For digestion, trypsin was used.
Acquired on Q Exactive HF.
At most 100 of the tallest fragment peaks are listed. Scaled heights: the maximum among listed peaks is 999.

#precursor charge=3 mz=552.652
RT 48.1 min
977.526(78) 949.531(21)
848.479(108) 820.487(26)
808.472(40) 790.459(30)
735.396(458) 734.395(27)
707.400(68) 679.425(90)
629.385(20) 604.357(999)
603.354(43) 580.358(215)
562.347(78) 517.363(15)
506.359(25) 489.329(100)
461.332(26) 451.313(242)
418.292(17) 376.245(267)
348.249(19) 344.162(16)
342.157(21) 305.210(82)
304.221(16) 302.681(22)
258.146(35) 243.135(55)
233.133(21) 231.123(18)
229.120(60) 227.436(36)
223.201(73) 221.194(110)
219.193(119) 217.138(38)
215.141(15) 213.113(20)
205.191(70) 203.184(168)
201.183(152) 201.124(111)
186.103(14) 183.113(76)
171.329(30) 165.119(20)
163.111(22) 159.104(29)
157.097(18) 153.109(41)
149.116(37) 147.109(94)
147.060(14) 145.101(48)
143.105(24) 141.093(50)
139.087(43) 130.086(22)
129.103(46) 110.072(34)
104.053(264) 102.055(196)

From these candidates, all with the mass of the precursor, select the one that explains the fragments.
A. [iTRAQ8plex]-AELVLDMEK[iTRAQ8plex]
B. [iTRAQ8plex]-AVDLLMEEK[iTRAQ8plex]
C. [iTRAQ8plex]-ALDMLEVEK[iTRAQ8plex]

Final answer: C, [iTRAQ8plex]-ALDMLEVEK[iTRAQ8plex]. Matched b and y fragment ions: 3 for A, 3 for B and 10 for C.

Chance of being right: 0.99
Fragment assignments: 102.055 (immonium E), 104.053 (immonium M), 243.135 (internal LE), 305.210 (cleaved tag), 348.249 (a1), 376.245 (b1), 451.313 (y1), 461.332 (a2), 489.329 (b2), 562.347 (y2-H2O), 580.358 (y2), 604.357 (b3), 679.425 (y3), 707.400 (a4), 735.396 (b4), 790.459 (y4-H2O), 808.472 (y4), 820.487 (a5), 848.479 (b5), 949.531 (a6), 977.526 (b6)